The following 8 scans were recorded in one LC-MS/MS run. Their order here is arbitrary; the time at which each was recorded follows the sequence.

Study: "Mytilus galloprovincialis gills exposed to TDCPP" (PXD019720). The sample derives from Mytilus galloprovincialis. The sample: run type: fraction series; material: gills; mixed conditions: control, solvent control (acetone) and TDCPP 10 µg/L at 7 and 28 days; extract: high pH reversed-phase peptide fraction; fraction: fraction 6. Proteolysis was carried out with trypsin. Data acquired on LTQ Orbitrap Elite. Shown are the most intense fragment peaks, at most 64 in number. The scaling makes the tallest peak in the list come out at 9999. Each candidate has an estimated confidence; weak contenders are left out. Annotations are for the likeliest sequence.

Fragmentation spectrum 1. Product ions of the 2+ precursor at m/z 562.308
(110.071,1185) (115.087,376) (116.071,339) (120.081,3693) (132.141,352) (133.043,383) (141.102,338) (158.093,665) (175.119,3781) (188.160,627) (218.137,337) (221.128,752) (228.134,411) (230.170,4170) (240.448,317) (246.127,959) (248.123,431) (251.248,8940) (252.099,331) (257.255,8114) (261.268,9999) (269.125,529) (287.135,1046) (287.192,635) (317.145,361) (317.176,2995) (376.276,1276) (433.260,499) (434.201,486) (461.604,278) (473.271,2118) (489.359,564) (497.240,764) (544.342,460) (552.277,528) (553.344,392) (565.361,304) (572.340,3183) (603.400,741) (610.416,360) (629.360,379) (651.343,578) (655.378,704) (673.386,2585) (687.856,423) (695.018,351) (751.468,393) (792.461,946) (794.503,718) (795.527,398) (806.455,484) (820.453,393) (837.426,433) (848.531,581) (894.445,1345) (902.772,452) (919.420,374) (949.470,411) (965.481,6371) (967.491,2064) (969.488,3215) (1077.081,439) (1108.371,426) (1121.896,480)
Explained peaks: 120.081 imm. F, 158.093 y1-NH3, 175.119 y1, 230.170 cleaved tag, 287.135 y2-NH3, 287.192 b1, 434.201 y3-NH3, 473.271 b2, 544.342 a3, 552.277 y4, 572.340 b3, 651.343 y5, 655.378 b4-H2O, 673.386 b4, 792.461 a5, 820.453 b5, 837.426 y6
Rank 1: (tmt)-GWVTFER (0.99)
RT: 117.2 min

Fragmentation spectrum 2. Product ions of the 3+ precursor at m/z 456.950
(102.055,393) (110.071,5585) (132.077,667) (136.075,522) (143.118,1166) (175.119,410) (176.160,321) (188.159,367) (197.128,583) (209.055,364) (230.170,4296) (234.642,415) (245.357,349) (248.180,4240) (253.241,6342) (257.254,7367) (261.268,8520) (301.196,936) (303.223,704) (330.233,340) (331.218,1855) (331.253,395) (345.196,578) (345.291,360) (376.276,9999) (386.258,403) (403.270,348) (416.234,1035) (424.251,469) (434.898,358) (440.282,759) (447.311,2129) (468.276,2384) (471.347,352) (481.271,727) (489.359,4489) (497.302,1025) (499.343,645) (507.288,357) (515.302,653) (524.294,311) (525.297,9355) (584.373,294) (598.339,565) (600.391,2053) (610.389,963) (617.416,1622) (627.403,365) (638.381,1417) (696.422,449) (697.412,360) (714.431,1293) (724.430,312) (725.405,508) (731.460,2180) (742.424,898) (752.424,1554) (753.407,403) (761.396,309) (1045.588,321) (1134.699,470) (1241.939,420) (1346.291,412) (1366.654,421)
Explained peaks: 110.071 imm. H, 230.170 cleaved tag, 234.642 b2²⁺, 301.196 y6³⁺, 303.223 a1, 331.218 b1, 376.276 y1, 440.282 a2, 468.276 b2, 471.347 y2-H2O, 489.359 y2, 497.302 a3, 507.288 b3-H2O, 525.297 b3, 600.391 y3-NH3, 610.389 a4, 617.416 y3, 638.381 b4, 714.431 y4-NH3, 724.430 a5, 731.460 y4, 752.424 b5
Rank 1: (tmt)-THGINQLK(tmt) (0.99)
RT: 55.3 min

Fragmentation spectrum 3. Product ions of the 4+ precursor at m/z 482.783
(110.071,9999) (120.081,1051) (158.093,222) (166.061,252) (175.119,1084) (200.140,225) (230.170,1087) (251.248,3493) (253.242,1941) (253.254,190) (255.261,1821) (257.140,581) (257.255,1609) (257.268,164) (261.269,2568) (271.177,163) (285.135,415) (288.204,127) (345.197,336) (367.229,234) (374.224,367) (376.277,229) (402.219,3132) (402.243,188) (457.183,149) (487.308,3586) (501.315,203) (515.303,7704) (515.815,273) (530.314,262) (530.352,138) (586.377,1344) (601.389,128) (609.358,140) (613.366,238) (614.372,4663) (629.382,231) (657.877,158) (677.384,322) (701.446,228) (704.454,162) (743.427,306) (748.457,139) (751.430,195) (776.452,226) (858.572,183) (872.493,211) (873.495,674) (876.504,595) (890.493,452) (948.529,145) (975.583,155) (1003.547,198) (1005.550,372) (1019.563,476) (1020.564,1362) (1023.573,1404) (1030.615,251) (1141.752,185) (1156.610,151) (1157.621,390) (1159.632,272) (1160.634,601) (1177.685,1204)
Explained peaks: 110.071 imm. H, 120.081 imm. F, 158.093 y1-NH3, 175.119 y1, 230.170 cleaved tag, 257.140 int HF-CO, 271.177 y2-NH3, 285.135 int HF, 288.204 y2, 345.197 b1, 374.224 a2, 402.219 b2, 402.243 y3, 457.183 int HFGD, 487.308 y6²⁺, 501.315 y4, 515.303 b3, 515.815 y7²⁺, 530.314 int GDK(tmt), 586.377 a4, 614.372 b4, 629.382 int GDK(tmt)V, 657.877 y9²⁺, 677.384 int FGDK(tmt), 751.430 b5, 858.572 y5, 1030.615 y7, 1177.685 y8
Rank 1: (tmt)-DGLVHFGDK(tmt)VNLR (0.99)
RT: 109.9 min

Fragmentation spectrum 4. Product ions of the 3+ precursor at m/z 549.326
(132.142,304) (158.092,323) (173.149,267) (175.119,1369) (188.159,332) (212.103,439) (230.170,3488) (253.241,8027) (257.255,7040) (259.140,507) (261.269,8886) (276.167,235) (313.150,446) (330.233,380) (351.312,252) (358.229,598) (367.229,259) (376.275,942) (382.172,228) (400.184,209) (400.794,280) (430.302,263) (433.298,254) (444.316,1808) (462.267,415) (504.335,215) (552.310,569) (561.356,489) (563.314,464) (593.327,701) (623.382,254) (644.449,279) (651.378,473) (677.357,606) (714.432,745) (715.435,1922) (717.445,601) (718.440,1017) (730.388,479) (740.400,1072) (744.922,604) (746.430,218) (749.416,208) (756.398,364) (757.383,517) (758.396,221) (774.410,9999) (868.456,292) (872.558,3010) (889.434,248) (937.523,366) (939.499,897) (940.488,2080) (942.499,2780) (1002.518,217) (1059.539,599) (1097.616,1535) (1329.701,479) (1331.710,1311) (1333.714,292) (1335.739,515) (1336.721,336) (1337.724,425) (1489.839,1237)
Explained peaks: 158.092 y1-NH3, 175.119 y1, 230.170 cleaved tag, 259.140 y2-NH3, 276.167 y2, 313.150 int PNT, 400.184 int PNTS, 462.267 y4, 563.314 y5, 644.449 b2, 677.357 y6, 756.398 y7-H2O, 757.383 y7-NH3, 774.410 y7, 872.558 b4, 889.434 y8, 1002.518 y9, 1059.539 y10
Rank 1: (tmt)-K(tmt)GLDPNTSVTR (0.99)
RT: 63.0 min

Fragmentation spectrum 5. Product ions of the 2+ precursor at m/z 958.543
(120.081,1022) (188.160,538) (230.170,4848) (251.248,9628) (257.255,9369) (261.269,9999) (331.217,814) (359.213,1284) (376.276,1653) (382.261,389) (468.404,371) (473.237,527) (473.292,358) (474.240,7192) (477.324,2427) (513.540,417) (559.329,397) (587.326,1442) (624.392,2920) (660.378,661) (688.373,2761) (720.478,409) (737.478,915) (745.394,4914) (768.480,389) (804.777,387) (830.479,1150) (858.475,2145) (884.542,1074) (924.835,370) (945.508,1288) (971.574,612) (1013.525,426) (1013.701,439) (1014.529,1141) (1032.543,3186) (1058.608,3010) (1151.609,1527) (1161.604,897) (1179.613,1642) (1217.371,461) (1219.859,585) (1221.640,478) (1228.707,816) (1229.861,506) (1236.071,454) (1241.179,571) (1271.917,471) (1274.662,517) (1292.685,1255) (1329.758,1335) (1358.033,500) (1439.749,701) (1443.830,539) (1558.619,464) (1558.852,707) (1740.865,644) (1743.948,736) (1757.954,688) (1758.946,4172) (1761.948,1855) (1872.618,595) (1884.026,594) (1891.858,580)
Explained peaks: 120.081 imm. F, 230.170 cleaved tag, 331.217 a1, 359.213 b1, 376.276 y1, 474.240 b2, 477.324 y2, 559.329 a3, 587.326 b3, 624.392 y3, 660.378 a4, 688.373 b4, 737.478 y4, 745.394 b5, 830.479 a6, 858.475 b6, 884.542 y5, 945.508 b7, 971.574 y6, 1014.529 b8-H2O, 1032.543 b8, 1058.608 y7, 1151.609 a9, 1161.604 b9-H2O, 1179.613 b9, 1228.707 y9, 1292.685 b10, 1329.758 y10, 1439.749 b11
Rank 1: (tmt)-EDITGISSFIFTK(tmt) (0.99)
RT: 199.5 min

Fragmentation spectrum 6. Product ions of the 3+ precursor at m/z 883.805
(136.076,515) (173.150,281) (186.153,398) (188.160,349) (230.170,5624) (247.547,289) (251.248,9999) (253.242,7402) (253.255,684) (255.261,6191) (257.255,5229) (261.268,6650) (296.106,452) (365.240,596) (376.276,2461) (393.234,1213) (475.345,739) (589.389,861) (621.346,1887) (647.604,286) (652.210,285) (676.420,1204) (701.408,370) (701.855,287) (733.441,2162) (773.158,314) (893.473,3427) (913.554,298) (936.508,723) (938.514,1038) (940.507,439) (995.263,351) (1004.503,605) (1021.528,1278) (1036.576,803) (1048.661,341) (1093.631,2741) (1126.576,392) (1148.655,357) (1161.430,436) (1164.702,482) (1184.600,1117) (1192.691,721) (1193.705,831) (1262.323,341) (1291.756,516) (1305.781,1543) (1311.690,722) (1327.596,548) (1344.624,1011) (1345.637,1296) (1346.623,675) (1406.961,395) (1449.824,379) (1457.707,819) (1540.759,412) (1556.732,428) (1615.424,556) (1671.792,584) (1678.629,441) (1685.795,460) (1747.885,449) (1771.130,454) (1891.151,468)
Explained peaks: 136.076 imm. Y, 230.170 cleaved tag, 365.240 a1, 376.276 y1, 393.234 b1, 475.345 y2, 589.389 y3, 621.346 b3, 676.420 y4, 701.408 int IDK(tmt)D, 733.441 y5, 893.473 y6, 1004.503 y7-NH3, 1021.528 y7, 1093.631 b5, 1164.702 a6, 1184.600 y8, 1192.691 b6, 1193.705 b6 13C, 1305.781 b7, 1327.596 y9-NH3, 1344.624 y9, 1345.637 y9 13C, 1457.707 y10, 1671.792 y12
Rank 1: (tmt)-YIDK(tmt)DVIC(cam)YQC(cam)GSNVK(tmt) (0.99)
RT: 122.7 min

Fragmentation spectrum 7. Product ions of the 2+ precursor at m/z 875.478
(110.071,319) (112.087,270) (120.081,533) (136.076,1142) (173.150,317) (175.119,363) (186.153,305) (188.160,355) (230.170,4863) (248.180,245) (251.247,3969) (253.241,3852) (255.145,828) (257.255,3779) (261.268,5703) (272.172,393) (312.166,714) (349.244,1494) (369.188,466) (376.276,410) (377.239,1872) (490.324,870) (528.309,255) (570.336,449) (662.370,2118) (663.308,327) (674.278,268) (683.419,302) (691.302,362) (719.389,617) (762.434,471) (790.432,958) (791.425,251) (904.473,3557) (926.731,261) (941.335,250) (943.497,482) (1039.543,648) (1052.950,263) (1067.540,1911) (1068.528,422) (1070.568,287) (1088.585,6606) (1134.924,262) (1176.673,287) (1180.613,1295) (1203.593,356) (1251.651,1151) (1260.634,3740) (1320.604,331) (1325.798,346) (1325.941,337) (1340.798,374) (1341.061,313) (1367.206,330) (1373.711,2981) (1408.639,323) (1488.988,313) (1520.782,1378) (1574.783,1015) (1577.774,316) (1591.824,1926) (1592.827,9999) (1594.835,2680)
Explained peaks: 112.087 imm. R-NH3, 120.081 imm. F, 136.076 imm. Y, 175.119 y1, 230.170 cleaved tag, 255.145 y2-NH3, 272.172 y2, 312.166 y3-NH3, 349.244 a1, 369.188 y4-NH3, 377.239 b1, 490.324 b2, 570.336 y6, 662.370 b4, 683.419 y7, 719.389 b5, 762.434 a6, 790.432 b6, 904.473 b7, 943.497 y9-NH3, 1039.543 a8, 1067.540 b8, 1088.585 y11, 1180.613 b9, 1251.651 b10, 1260.634 y13, 1373.711 y14
Rank 1: (tmt)-FLGDGANYIALGGPR (0.99)
RT: 162.6 min

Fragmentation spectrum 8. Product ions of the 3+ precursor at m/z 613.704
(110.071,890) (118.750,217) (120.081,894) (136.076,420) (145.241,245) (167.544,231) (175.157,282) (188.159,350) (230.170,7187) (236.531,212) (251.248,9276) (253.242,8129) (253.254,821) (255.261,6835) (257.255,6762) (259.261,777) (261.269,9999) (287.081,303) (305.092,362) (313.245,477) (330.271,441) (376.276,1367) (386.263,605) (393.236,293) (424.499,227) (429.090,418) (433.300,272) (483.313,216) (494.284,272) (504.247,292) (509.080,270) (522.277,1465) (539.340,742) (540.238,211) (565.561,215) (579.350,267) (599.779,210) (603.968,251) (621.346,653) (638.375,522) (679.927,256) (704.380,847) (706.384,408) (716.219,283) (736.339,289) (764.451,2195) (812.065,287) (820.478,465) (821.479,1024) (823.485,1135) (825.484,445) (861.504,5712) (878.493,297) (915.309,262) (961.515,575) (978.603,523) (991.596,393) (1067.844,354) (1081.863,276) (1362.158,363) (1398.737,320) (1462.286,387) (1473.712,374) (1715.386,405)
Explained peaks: 136.076 imm. Y, 230.170 cleaved tag, 376.276 y1, 393.236 b1, 494.284 a2, 522.277 b2, 539.340 y2, 621.346 b3, 764.451 y4, 861.504 y5, 978.603 b4
Rank 1: (tmt)-YEVK(tmt)PPQYK(tmt) (0.99)
RT: 90.0 min